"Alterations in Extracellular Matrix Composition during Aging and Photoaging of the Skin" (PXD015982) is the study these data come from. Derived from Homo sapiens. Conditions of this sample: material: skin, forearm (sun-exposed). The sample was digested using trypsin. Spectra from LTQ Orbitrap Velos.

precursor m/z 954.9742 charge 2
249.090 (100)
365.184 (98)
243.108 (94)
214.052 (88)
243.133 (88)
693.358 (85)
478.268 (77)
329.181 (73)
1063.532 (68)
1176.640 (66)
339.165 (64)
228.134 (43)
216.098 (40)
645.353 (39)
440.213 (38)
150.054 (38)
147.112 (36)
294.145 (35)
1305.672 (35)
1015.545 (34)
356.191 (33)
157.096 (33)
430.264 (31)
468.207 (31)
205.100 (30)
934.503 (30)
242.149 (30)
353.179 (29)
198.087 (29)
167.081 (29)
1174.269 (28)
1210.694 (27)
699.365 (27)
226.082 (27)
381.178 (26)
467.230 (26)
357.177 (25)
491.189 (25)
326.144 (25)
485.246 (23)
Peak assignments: 147.112: y1; 249.090: b2; 329.181: int LQS; 339.165: int NLE-H2O; 356.191: int QNL; 357.177: int NLE; 365.184: y3; 478.268: y4; 491.189: b4; 693.358: y6; 934.503: y8; 1063.532: y9; 1176.640: y10; 1305.672: y11
Putative IDs: {"TM[Oxidation]QNLEIELQSQLSMK": 0.99}
Molecular formula: C79H137N21O29S2
Mass error: +0.3 ppm
Intensity explained: 45%
Bonds covered: 10 of 15
Measured neutral mass: 1907.934 Da
Order taken from the database: T1-M2, Q3-N4, L9-Q10, S11-Q12, S14-M15